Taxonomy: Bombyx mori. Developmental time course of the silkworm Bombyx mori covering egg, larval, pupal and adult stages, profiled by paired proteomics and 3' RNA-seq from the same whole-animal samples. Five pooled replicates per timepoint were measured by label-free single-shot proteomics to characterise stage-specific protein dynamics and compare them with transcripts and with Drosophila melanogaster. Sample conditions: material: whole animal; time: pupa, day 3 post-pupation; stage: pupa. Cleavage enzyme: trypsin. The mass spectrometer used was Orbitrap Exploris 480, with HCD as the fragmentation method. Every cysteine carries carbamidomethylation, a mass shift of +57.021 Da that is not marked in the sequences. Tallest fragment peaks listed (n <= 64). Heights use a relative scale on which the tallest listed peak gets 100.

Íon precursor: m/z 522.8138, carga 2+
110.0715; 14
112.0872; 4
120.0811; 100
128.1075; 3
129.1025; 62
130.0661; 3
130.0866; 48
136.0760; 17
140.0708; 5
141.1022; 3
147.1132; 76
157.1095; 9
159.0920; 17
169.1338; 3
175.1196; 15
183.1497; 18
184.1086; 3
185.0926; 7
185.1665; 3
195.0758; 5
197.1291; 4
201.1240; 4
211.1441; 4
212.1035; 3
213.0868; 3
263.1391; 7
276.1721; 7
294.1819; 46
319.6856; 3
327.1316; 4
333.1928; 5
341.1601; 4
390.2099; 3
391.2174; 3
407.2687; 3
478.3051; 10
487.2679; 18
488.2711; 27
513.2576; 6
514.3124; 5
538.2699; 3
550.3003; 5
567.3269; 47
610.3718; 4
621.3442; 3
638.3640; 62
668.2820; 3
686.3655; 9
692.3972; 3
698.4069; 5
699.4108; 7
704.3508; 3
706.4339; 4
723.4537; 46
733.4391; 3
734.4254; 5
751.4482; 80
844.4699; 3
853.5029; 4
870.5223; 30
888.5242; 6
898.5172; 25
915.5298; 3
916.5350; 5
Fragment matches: 112.0872 = immonium R-NH3 | 120.0811 = immonium F | 129.1025 = y1-H2O | 130.0866 = y1-NH3 | 147.1132 = y1 | 169.1338 = int. PV-CO | 197.1291 = int. PV | 276.1721 = y2-H2O | 294.1819 = y2 | 319.6856 = b6++ | 407.2687 = y3 | 478.3051 = y4 | 550.3003 = b5-NH3 | 567.3269 = b5 | 610.3718 = a6 | 638.3640 = b6 | 692.3972 = y6 | 723.4537 = a7 | 733.4391 = b7-H2O | 734.4254 = b7-NH3 | 751.4482 = b7 | 870.5223 = a8 | 888.5242 = y8 | 898.5172 = b8
Match: RPVVDALFK
Match confidence: near certain, 99%
Next best: nothing close
Modifications: none
Elemental formula: C49H81N13O12
Error: +0.3 ppm
Bonds covered: 6 of 8
Protein match: Arylphorin (733005, Q1HPP4)
Location: 658-666
Organism: Bombyx mori
Precursor neutral mass: 1043.613 Da
Stretches of unproven order: P2-V3, V4-D5